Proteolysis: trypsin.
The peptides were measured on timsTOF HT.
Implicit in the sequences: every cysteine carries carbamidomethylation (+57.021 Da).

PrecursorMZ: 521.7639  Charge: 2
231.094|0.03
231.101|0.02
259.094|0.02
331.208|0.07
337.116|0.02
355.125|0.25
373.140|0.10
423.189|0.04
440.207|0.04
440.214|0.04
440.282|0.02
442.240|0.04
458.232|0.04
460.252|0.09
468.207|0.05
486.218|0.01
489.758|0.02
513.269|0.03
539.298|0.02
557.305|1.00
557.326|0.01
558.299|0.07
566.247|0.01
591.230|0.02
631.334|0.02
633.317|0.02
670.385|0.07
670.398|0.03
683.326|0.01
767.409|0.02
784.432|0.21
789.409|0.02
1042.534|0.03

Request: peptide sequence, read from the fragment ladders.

A precursor at m/z 521.7639 with charge 2+ means a neutral mass of 1041.513 Da.

y series, read from the C-terminus, starting from water plus a proton (19.018):
y(n) 331.208: +312.190 = possibly R + R
y(n) 460.252: +129.044 = E
y(n) 557.305: +97.053 = P
y(n) 670.385: +113.080 = L/I
y(n) 784.432: +114.047 = N
Subtract the last y ion from the whole peptide (MH+): 258.09 = possibly E + E

Starting from a proton (1.007), the b series reads from the N-terminus:
b2 259.094: +258.087 = possibly E + E
b3 373.140: +114.046 = N
b4 486.218: +113.078 = L/I

The steps fix [gap 258.087]NLPE[gap 312.190], where a mass stands for residues that they leave open. L stands for leucine or isoleucine, which have the same mass.

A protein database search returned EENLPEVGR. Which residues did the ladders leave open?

EE accounts for the 258.087 gap (calc. 258.085).
VGR accounts for the 312.190 gap (calc. 312.191).
The peptide's calculated mass is 1041.509 Da.

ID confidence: near certain, 99%
Fragment annotation:
231.101  a2+
259.094  b2+
331.208  y3+
355.125  b3-H2O+
373.140  b3+
442.240  y4-H2O+
460.252  y4+
468.207  b4-H2O+
486.218  b4+
539.298  y5-H2O+
557.305  y5+
566.247  b5-NH3+
670.385  y6+
767.409  y7-NH3+
784.432  y7+